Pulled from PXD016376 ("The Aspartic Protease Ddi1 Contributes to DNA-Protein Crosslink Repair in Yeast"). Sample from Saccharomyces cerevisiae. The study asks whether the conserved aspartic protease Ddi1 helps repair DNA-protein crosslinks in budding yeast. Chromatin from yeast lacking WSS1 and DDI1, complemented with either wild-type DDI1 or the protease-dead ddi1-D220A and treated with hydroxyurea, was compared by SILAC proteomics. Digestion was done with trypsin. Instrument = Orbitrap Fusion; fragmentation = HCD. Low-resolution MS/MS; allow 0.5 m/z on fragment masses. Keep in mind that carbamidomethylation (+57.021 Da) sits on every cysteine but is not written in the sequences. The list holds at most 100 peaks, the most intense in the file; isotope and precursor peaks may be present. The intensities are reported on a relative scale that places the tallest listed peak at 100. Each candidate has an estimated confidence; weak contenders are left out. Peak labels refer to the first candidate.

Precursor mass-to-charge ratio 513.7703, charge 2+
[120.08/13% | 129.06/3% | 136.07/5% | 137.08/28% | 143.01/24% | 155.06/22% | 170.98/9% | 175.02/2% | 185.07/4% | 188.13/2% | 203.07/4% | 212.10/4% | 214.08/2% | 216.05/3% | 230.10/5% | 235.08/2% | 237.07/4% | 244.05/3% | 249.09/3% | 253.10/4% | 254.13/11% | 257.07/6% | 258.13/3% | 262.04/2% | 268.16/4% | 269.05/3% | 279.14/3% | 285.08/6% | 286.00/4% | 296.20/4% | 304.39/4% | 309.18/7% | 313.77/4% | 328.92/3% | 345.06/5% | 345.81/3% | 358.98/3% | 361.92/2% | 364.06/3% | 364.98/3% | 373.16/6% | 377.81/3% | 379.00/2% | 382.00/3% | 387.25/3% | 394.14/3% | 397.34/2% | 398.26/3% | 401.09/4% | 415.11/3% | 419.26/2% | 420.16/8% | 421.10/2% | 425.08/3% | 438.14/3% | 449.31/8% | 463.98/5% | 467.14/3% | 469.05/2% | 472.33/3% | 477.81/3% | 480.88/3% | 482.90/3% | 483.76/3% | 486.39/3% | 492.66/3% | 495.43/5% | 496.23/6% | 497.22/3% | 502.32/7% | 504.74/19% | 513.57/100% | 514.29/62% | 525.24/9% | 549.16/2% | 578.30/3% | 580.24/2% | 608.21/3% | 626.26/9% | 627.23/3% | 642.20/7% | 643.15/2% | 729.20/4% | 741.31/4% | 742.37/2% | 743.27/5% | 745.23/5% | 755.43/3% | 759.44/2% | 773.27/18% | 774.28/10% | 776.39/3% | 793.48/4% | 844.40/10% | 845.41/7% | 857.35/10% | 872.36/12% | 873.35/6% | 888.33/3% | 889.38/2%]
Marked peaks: 155.06 [y1]; 254.13 [y2]; 502.32 [y4]; 296.20 [b2]; 525.24 [b4]; 626.26 [b5]; 773.27 [b6]; 872.36 [b7]; 137.08 [y1-H2O]; 279.14 [b2-NH3]; 608.21 [b5-H2O]; 268.16 [a2]; 504.74 [precursor-H2O++]; 120.08 [immonium F]; 627.23 [b5 M+1]; 774.28 [b6 M+1]; 873.35 [b7 M+1]
Top hit: ER(+10)NDTFVK(+8)
Match confidence: 99%
PTMs: a heavy SILAC label on R2 and a heavy SILAC label on K8 | Backbone bonds with an ion: 5 of 7 | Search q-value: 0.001 | Stretches of unproven order: E1-R2, N3-D4